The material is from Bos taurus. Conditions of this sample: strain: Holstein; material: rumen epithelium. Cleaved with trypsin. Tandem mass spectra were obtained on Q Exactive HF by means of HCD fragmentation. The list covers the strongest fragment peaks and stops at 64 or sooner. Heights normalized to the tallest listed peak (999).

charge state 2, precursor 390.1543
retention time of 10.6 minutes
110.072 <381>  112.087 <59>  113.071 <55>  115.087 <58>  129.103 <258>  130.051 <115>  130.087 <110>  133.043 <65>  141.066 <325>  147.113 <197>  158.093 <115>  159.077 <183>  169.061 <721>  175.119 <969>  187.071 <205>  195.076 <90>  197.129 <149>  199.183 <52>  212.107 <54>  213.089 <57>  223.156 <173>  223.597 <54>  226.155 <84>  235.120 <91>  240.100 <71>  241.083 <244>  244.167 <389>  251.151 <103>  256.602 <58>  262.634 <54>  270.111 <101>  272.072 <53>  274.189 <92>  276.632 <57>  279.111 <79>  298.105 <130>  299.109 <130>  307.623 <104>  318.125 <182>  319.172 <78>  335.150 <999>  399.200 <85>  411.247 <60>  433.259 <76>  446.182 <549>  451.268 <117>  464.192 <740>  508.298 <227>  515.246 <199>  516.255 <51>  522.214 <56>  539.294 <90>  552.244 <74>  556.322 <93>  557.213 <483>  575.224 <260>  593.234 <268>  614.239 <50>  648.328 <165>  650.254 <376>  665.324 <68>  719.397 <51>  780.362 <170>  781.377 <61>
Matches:
- EGEDN[+0.9840]SK: 90%
PTMs: deamidation on N5 | Chemical formula: C29H46N8O17 | Calculated mass: 778.2981 Da | Bond coverage: 4 of 6 | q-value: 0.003 | Measured neutral mass: 778.294 Da | Order not shown by the fragments: D4-S6
Labelled peaks: 147.113 (y1 +K), 464.192 (y4 +DN[+0.9840]S), 593.234 (y5 +E), 650.254 (y6 +G), 187.071 (b2 +EG), 130.087 (y1-NH3), 446.182 (y4-H2O), 223.597 (y4-H2O(2+)), 575.224 (y5-H2O), 169.061 (b2-H2O), 298.105 (b3-H2O), 159.077 (a2)